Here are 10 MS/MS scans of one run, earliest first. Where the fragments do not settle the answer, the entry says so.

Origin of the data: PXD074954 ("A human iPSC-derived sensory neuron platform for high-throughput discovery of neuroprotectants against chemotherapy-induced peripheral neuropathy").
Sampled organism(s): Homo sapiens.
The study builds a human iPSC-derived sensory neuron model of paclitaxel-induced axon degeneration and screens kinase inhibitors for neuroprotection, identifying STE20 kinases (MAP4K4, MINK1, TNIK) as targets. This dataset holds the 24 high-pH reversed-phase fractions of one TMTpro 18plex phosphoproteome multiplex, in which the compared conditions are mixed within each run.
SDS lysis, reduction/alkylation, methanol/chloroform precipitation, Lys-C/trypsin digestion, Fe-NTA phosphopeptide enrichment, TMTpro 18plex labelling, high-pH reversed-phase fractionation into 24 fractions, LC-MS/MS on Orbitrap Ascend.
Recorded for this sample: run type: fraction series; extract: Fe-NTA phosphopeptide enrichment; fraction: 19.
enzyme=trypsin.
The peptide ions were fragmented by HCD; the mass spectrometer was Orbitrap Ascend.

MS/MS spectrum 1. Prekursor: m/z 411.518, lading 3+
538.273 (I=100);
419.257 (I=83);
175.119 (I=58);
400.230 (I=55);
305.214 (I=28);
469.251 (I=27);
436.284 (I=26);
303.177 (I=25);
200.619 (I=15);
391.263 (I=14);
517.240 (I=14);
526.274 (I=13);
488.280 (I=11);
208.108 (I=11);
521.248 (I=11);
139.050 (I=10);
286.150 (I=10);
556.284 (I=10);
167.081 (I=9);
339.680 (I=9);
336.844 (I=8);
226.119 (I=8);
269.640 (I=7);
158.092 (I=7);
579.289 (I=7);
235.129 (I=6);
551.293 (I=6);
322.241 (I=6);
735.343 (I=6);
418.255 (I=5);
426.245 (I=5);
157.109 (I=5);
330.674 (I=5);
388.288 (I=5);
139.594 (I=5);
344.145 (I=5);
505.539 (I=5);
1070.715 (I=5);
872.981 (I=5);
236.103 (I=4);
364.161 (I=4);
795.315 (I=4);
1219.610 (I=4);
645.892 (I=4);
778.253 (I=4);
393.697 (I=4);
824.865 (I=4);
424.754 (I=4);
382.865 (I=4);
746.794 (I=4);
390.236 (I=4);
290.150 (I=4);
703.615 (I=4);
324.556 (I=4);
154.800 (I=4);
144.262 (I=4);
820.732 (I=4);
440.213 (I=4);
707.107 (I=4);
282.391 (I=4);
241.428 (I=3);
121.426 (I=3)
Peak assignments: 157.109 [y(1)-H2O] | 158.092 [y(1)-NH3] | 175.119 [y(1)] | 200.619 [y(3)^2] | 226.119 [int(PQ)] | 235.129 [y(4)-H3PO4^2] | 286.150 [y(2)-NH3] | 303.177 [y(2)] | 305.214 [intact tag] | 391.263 [a(1)] | 400.230 [y(3)] | 419.257 [b(1)] | 469.251 [y(4)-H3PO4] | 551.293 [a(2)] | 556.284 [y(5)-H3PO4] | 579.289 [b(2)] | 735.343 [b(4)-H3PO4]
Potential peptides:
#1 [TMTpro]-NC[Carbamidomethyl]SS[Phospho]PQR (98%)
Observed mass: 1231.532 Da; Order not fixed by the main ion series: S3-S4

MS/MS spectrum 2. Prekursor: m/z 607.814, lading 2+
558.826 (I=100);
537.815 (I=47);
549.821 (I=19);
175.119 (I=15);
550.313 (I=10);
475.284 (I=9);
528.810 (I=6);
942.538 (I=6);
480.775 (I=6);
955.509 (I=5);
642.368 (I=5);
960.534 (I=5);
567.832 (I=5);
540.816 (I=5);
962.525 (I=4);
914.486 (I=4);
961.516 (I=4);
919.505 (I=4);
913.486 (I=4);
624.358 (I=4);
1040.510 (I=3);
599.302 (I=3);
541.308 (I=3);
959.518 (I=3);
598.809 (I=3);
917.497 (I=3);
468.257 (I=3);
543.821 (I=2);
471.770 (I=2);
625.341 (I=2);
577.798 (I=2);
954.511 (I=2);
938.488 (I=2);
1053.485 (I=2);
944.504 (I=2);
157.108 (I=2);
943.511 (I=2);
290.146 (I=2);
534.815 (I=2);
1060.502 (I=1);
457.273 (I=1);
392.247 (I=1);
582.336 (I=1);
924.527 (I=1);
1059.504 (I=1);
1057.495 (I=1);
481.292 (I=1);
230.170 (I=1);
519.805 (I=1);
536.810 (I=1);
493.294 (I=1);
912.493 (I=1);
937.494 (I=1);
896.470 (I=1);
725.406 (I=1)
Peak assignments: 157.108 [y(1)-H2O] | 175.119 [y(1)] | 290.146 [y(2)] | 392.247 [b(1)] | 468.257 [int(PVRD)] | 471.770 [b(6)-H3PO4^2] | 475.284 [b(2)-H3PO4] | 558.826 [prec-H3PO4^2] | 598.809 [prec-H2O^2] | 599.302 [prec-NH3^2] | 624.358 [y(5)-H2O] | 625.341 [y(5)-NH3] | 642.368 [y(5)] | 725.406 [y(6)-H3PO4] | 942.538 [b(6)-H3PO4] | 1040.510 [b(6)]
Potential peptides:
#1 [TMTpro]-ST[Phospho]PVRDR (98%)
Observed mass: 1213.613 Da; Order not fixed by the main ion series: P3-R5

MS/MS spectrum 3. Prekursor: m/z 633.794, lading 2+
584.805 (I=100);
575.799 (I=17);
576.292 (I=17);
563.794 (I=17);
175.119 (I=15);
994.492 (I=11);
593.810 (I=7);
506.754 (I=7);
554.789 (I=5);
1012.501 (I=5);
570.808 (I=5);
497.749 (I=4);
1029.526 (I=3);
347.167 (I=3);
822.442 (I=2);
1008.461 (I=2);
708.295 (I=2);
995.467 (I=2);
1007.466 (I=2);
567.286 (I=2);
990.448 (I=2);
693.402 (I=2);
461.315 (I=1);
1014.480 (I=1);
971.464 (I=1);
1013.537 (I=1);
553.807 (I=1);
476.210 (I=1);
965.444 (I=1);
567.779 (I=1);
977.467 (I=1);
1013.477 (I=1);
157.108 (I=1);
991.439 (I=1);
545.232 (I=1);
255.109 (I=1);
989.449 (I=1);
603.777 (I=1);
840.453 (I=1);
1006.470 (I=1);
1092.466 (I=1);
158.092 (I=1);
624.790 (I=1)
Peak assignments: 157.108 [y(1)-H2O] | 158.092 [y(1)-NH3] | 175.119 [y(1)] | 347.167 [y(3)] | 461.315 [b(1)] | 476.210 [y(4)] | 497.749 [b(6)-H3PO4^2] | 545.232 [y(5)-H3PO4] | 584.805 [prec-H3PO4^2] | 624.790 [prec-H2O^2] | 693.402 [b(3)-H3PO4] | 708.295 [y(6)-H3PO4] | 822.442 [b(4)-H3PO4] | 994.492 [b(6)-H3PO4] | 1092.466 [b(6)]
Potential peptides:
#1 [TMTpro]-RYS[Phospho]EGDR (99%)
Observed mass: 1265.573 Da; Order not fixed by the main ion series: Y2-S3, G5-D6

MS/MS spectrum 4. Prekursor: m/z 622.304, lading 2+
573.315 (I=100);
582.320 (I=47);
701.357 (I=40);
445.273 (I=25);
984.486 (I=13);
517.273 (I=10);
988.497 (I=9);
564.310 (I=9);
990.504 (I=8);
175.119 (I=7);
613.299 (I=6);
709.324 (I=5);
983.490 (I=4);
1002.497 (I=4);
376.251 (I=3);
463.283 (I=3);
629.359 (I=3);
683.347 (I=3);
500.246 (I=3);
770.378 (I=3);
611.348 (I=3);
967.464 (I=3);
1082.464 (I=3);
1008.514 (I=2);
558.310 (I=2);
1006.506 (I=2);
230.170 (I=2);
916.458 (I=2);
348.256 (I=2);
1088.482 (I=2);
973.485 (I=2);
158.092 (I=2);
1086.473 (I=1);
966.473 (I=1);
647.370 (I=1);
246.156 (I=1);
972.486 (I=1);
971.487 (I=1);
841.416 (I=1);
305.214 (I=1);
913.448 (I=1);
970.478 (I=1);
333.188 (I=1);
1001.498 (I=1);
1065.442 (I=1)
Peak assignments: 158.092 [y(1)-NH3] | 175.119 [y(1)] | 246.156 [y(2)] | 305.214 [intact tag] | 333.188 [y(3)] | 348.256 [a(1)] | 376.251 [b(1)] | 445.273 [b(2)-H3PO4] | 500.246 [y(5)-NH3] | 517.273 [y(5)] | 573.315 [prec-H3PO4^2] | 613.299 [prec-H2O^2] | 629.359 [b(4)-H3PO4] | 683.347 [y(7)-H2O] | 701.357 [y(7)] | 709.324 [b(4)-H2O] | 770.378 [y(8)-H3PO4]
Potential peptides:
#1 [TMTpro]-AS[Phospho]PSPSSAR (98%)
Observed mass: 1242.593 Da; Order not fixed by the main ion series: P3-S4, P5-S6

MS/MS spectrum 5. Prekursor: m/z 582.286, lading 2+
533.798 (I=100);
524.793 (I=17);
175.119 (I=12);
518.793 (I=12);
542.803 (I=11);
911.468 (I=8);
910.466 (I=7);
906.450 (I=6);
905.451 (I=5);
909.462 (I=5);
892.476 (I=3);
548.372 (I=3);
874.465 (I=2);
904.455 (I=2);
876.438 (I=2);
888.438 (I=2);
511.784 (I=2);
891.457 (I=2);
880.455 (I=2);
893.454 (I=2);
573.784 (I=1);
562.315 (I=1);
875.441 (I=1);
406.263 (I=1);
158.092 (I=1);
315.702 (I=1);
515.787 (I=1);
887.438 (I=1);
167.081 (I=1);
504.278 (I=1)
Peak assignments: 158.092 [y(1)-NH3] | 175.119 [y(1)] | 406.263 [b(1)] | 504.278 [y(4)] | 562.315 [b(3)-H3PO4] | 891.457 [b(6)-H3PO4]
Potential peptides:
#1 [TMTpro]-TS[Phospho]SLTDR (45%)
#2 [TMTpro]-TSS[Phospho]LTDR (40%)
These differ only in where the modification sits.
Observed mass: 1162.557 Da

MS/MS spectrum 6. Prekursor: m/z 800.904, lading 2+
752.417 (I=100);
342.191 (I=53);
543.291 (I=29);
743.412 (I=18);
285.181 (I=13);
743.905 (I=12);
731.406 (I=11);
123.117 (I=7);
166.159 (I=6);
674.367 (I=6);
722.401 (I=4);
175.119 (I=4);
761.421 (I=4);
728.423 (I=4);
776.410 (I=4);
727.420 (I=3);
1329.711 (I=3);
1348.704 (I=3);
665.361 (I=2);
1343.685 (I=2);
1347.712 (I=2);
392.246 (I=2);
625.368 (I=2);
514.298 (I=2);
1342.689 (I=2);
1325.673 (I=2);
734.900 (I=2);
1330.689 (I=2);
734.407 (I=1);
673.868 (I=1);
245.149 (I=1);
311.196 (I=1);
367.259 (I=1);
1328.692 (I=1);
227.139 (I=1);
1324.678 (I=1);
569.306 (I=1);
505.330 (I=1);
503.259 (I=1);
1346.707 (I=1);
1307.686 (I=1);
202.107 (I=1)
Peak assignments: 175.119 [y(1)] | 392.246 [b(1)] | 505.330 [b(2)] | 514.298 [y(4)] | 727.420 [y(6)] | 776.410 [b(5)-H3PO4]
Potential peptides:
#1 [TMTpro]-SISS[Phospho]DGRPLER (50%)
#2 [TMTpro]-SIS[Phospho]SDGRPLER (40%)
These differ only in where the modification sits.
Observed mass: 1599.793 Da

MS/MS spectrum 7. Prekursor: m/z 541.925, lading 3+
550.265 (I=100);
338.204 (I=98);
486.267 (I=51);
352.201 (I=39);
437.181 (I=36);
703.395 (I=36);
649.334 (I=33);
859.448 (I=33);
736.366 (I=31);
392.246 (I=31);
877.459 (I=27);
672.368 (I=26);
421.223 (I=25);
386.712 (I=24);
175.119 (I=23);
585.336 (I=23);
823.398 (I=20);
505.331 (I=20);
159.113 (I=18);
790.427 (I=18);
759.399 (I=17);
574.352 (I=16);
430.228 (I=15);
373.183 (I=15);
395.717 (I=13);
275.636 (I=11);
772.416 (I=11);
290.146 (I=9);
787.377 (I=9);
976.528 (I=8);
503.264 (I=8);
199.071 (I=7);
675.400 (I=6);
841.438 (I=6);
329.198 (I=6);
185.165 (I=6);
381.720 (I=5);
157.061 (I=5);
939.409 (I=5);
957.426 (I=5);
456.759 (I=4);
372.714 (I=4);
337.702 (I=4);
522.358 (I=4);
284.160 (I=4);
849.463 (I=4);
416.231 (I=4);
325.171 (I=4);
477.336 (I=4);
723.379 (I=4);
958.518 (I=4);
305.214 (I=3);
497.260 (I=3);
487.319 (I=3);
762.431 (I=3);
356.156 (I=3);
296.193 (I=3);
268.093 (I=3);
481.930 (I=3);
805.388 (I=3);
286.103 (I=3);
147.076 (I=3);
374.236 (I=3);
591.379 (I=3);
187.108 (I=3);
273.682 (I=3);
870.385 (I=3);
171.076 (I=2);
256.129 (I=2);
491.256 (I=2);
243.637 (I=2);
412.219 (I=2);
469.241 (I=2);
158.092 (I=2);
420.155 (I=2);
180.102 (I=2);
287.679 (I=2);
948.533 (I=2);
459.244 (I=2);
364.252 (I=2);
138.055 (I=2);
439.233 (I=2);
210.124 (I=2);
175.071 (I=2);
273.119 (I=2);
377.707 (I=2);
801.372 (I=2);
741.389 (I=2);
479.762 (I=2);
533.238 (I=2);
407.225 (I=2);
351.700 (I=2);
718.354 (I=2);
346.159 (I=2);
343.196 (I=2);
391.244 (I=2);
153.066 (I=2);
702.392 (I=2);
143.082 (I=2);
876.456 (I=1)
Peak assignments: 147.076 [int(SS-CO)] | 157.061 [int(SS-H2O)] | 158.092 [y(1)-NH3] | 159.113 [int(SV-CO)] | 175.071 [int(SS)] | 175.119 [y(1)] | 187.108 [int(SV)] | 243.637 [y(4)-CH4SO^2] | 273.119 [y(2)-NH3] | 275.636 [y(4)^2] | 290.146 [y(2)] | 305.214 [intact tag] | 325.171 [y(5)^2] | 364.252 [a(1)] | 373.183 [y(3)-CH4SO] | 392.246 [b(1)] | 420.155 [y(3)-NH3] | 437.181 [y(3)] | 477.336 [a(2)] | 486.267 [y(4)-CH4SO] | 487.319 [b(2)-H2O] | 505.331 [b(2)] | 533.238 [y(4)-NH3] | 550.265 [y(4)] | 574.352 [b(3)-H3PO4] | 585.336 [y(5)-CH4SO] | 649.334 [y(5)] | 672.368 [y(6)-CH4SO] | 703.395 [b(4)-H3PO4] | 718.354 [y(6)-H2O] | 736.366 [y(6)] | 759.399 [y(7)-CH4SO] | 790.427 [b(5)-H3PO4] | 801.372 [b(4)] | 805.388 [y(7)-H2O] | 823.398 [y(7)] | 870.385 [b(5)-H2O] | 877.459 [b(6)-H3PO4] | 957.426 [b(6)-H2O] | 976.528 [b(7)-H3PO4]
Potential peptides:
#1 [TMTpro]-SLS[Phospho]ESSVIM[Oxidation]DR (99%)
Observed mass: 1622.753 Da; Order not fixed by the main ion series: S3-E4

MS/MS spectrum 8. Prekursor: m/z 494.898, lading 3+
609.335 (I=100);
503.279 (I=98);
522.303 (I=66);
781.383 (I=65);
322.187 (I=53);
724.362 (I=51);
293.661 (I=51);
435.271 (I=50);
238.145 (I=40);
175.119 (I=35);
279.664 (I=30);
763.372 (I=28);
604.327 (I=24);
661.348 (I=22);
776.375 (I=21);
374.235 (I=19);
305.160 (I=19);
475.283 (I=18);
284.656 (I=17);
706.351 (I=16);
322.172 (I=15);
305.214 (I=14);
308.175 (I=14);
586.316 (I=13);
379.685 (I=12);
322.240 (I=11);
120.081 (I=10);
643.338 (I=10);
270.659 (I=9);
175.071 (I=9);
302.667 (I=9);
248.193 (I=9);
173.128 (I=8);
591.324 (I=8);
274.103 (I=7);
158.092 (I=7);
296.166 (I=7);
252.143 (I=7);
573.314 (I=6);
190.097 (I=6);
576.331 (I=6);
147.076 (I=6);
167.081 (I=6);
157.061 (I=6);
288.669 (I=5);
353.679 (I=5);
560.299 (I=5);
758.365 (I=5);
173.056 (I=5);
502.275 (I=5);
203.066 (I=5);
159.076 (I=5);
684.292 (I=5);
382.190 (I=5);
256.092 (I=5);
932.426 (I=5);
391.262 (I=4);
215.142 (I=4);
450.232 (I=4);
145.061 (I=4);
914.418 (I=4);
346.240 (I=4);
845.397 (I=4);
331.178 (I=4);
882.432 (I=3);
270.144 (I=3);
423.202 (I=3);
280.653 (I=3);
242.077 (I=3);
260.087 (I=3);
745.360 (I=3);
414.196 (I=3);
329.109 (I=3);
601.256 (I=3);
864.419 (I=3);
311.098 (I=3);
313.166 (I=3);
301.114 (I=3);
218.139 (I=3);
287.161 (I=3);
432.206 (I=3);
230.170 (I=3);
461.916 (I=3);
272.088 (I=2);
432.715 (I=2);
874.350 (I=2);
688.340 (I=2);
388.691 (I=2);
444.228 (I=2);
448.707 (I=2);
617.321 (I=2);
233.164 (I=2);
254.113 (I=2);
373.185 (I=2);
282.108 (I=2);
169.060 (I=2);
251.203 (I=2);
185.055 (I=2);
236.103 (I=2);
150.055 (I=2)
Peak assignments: 120.081 [imm(F)] | 145.061 [int(GD-CO)] | 147.076 [int(SS-CO)] | 157.061 [int(SS-H2O)] | 158.092 [y(1)-NH3] | 159.076 [int(TG)] | 173.056 [int(GD)] | 175.071 [int(SS)] | 175.119 [y(1)] | 185.055 [int(DS-H2O)] | 203.066 [int(DS)] | 218.139 [y(3)^2] | 242.077 [int(GDS-H2O)] | 256.092 [int(TGD-H2O)] | 260.087 [int(GDS)] | 274.103 [int(TGD)] | 296.166 [y(5)-H2O^2] | 305.160 [y(2)-NH3] | 305.214 [intact tag] | 322.187 [y(2)] | 353.679 [y(6)-H2O^2] | 382.190 [y(7)-H2O^2] | 432.715 [y(8)-H2O^2] | 435.271 [y(3)] | 503.279 [b(2)-H3PO4] | 522.303 [y(4)] | 591.324 [y(5)-H2O] | 601.256 [b(2)] | 604.327 [b(3)-H3PO4] | 609.335 [y(5)] | 661.348 [b(4)-H3PO4] | 684.292 [b(3)-H2O] | 706.351 [y(6)-H2O] | 724.362 [y(6)] | 763.372 [y(7)-H2O] | 776.375 [b(5)-H3PO4] | 781.383 [y(7)] | 864.419 [y(8)-H2O] | 874.350 [b(5)] | 882.432 [y(8)]
Potential peptides:
#1 [TMTpro]-S[Phospho]ETGDSSIFR (99%)
Observed mass: 1481.672 Da; Order not fixed by the main ion series: S1-E2

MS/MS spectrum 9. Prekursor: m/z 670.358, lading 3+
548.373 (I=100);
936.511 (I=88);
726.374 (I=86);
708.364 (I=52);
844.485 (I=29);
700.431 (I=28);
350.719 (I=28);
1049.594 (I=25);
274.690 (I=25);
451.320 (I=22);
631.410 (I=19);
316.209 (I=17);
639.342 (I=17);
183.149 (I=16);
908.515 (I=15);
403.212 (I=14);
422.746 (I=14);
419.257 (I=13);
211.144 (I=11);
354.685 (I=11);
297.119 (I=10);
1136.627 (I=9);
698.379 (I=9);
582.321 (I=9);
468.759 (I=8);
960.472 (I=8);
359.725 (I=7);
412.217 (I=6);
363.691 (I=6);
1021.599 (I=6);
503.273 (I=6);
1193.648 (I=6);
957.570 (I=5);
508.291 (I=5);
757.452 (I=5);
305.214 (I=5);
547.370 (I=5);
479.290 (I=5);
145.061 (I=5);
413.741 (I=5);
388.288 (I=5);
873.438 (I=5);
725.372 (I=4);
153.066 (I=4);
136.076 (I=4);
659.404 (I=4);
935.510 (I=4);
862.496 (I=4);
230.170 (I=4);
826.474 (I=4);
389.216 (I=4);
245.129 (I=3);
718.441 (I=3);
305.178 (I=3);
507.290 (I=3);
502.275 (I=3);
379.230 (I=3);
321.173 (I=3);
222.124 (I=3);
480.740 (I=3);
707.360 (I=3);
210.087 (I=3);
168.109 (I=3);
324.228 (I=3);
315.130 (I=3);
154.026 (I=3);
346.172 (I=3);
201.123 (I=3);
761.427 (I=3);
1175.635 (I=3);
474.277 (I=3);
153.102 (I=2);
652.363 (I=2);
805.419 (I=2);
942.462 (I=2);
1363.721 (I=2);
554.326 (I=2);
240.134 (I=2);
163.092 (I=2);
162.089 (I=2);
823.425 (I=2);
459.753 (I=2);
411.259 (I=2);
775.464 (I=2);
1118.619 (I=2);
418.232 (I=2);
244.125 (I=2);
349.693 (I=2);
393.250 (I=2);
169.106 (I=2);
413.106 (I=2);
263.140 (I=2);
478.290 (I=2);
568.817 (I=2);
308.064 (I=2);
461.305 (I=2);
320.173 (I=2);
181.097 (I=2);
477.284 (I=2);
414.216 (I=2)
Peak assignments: 136.076 [imm(Y)] | 145.061 [int(GS)] | 183.149 [int(PL-CO)] | 201.123 [int(IS)] | 211.144 [int(PL)] | 274.690 [y(2)^2] | 305.214 [intact tag] | 316.209 [y(3)-H3PO4^2] | 324.228 [int(PLI)] | 359.725 [y(4)-H3PO4^2] | 411.259 [int(SPLI)] | 413.106 [int(SGST[Phospho])] | 419.257 [b(1)] | 451.320 [y(1)] | 480.740 [y(6)^2] | 548.373 [y(2)] | 554.326 [a(2)] | 582.321 [b(2)] | 631.410 [y(3)-H3PO4] | 639.342 [b(3)] | 698.379 [a(4)] | 708.364 [b(4)-H2O] | 718.441 [y(4)-H3PO4] | 726.374 [b(4)] | 775.464 [y(5)-H3PO4] | 805.419 [b(5)-H2O] | 823.425 [b(5)] | 862.496 [y(6)-H3PO4] | 873.438 [y(5)] | 908.515 [a(6)] | 936.511 [b(6)] | 942.462 [y(6)-H2O] | 960.472 [y(6)] | 1021.599 [a(7)] | 1049.594 [b(7)] | 1118.619 [b(8)-H2O] | 1136.627 [b(8)] | 1175.635 [b(9)-H2O] | 1193.648 [b(9)] | 1363.721 [b(11)-H3PO4]
Potential peptides:
#1 [TMTpro]-NYGSPLISGST[Phospho]PK[TMTpro] (99%)
Observed mass: 2008.052 Da; Order not fixed by the main ion series: S10-T11

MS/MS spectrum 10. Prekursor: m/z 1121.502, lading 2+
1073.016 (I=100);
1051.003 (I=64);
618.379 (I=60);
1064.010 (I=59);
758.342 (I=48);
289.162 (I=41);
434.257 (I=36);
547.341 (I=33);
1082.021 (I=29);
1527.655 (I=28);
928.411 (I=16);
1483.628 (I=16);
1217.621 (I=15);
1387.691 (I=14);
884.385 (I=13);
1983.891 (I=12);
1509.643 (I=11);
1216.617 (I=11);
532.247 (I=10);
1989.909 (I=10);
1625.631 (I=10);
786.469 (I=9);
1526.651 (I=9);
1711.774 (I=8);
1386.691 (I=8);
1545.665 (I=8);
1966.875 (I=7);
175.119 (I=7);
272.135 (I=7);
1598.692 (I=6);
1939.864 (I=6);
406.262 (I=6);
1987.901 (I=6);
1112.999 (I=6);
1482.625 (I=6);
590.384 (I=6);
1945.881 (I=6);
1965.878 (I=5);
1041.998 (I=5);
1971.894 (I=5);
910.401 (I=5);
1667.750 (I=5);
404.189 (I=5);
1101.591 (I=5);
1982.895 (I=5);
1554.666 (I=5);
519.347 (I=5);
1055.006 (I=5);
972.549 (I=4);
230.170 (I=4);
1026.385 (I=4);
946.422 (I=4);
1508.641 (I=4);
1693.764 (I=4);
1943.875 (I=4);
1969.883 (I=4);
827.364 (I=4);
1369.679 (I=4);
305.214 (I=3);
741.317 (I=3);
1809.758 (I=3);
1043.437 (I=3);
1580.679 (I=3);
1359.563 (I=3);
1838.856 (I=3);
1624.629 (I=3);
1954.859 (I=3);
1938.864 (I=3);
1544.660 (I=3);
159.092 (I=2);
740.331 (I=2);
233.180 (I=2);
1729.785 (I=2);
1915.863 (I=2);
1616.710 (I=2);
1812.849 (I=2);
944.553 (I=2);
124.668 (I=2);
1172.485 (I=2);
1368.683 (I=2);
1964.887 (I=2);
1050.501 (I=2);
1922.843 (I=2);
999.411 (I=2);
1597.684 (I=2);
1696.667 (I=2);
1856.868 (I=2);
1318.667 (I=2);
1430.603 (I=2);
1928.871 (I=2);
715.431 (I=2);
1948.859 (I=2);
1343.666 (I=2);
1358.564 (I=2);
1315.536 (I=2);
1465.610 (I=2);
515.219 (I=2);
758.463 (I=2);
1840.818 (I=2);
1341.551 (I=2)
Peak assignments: 159.092 [imm(W)] | 175.119 [y(1)] | 272.135 [y(2)-NH3] | 289.162 [y(2)] | 305.214 [intact tag] | 404.189 [y(3)] | 406.262 [a(1)] | 434.257 [b(1)] | 515.219 [y(4)-NH3] | 519.347 [a(2)] | 532.247 [y(4)] | 547.341 [b(2)] | 590.384 [a(3)] | 618.379 [b(3)] | 715.431 [b(4)] | 740.331 [y(6)-H2O] | 741.317 [y(6)-NH3] | 758.342 [y(6)] | 786.469 [b(5)] | 827.364 [y(7)-H3PO4] | 928.411 [y(8)-H3PO4] | 944.553 [a(6)] | 972.549 [b(6)] | 1026.385 [y(8)] | 1043.437 [y(9)-H3PO4] | 1101.591 [b(7)] | 1112.999 [prec-NH3^2] | 1172.485 [y(10)-H3PO4] | 1216.617 [b(8)] | 1217.621 [b(8)+i] | 1358.564 [y(11)-H3PO4] | 1386.691 [b(10)-H3PO4] | 1526.651 [y(13)-H3PO4] | 1597.684 [y(14)-H3PO4] | 1624.629 [y(13)]
Potential peptides:
#1 [TMTpro]-ELAPAWEDTS[Phospho]PEQDNR (95%)
Observed mass: 2240.989 Da; Order not fixed by the main ion series: T9-S10, P11-E12